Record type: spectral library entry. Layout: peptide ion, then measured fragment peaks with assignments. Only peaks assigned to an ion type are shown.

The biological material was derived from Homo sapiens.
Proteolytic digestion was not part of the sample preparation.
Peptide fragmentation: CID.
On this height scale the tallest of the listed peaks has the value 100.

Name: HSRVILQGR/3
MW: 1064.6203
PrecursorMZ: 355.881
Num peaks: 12
110.07 10 imm(H)
191.10 5 b3++
232.14 9 y2
297.18 13 b5++
349.88 100 precursor-H2O+++
360.20 6 y3
421.27 6 y7++
455.78 6 y8-H2O++
463.24 7 b4-NH3
464.79 91 y8++
473.28 11 y4
593.35 5 b5
Assignment confidence: 99%

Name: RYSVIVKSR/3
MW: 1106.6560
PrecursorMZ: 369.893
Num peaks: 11
245.16 44 y4++
262.15 46 y2
301.70 13 y5++
372.24 8 y3-H2O
390.25 100 y3
407.21 19 b3
489.32 100 y4
506.27 75 b4
602.41 8 y5
619.36 51 b5
718.43 11 b6
Assignment confidence: 99%